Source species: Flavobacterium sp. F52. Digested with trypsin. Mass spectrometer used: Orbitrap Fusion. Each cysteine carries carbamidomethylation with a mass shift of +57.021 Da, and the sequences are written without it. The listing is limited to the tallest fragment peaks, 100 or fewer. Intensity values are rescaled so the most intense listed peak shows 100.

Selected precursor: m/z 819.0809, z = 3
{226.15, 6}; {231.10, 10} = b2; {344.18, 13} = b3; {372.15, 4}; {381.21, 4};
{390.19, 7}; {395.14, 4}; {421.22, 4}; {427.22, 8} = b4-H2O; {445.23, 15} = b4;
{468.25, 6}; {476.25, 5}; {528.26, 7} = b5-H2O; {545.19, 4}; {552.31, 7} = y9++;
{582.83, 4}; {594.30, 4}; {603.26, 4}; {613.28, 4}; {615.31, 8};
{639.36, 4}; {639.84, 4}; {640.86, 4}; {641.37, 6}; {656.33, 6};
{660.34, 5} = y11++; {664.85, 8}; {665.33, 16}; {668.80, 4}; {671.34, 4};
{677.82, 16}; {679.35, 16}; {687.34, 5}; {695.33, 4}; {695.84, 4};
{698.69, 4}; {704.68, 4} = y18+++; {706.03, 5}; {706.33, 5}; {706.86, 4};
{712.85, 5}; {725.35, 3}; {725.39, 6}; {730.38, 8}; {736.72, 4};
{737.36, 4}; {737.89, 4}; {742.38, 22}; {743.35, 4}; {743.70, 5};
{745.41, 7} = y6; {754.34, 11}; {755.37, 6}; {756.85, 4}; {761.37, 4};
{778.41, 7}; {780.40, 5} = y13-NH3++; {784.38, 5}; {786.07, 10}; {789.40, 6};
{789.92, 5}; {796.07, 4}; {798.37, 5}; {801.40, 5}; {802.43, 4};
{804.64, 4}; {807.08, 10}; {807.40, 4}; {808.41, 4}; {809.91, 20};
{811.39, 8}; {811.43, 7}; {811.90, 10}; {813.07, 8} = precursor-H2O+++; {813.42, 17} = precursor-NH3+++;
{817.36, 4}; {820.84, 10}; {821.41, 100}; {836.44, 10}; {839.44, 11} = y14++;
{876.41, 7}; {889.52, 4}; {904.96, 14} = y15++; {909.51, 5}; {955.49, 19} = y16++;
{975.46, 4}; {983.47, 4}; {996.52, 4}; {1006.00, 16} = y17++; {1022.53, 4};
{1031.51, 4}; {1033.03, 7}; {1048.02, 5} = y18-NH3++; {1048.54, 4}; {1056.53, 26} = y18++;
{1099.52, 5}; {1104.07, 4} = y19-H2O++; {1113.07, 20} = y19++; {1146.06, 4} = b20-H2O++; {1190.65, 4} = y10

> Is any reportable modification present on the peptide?
No.

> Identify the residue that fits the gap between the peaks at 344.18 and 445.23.
The match is threonine (T): gap 101.05, residue mass 101.05.

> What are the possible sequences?
  TELTTTMTEKESVMKDLQELK - very strong, 99%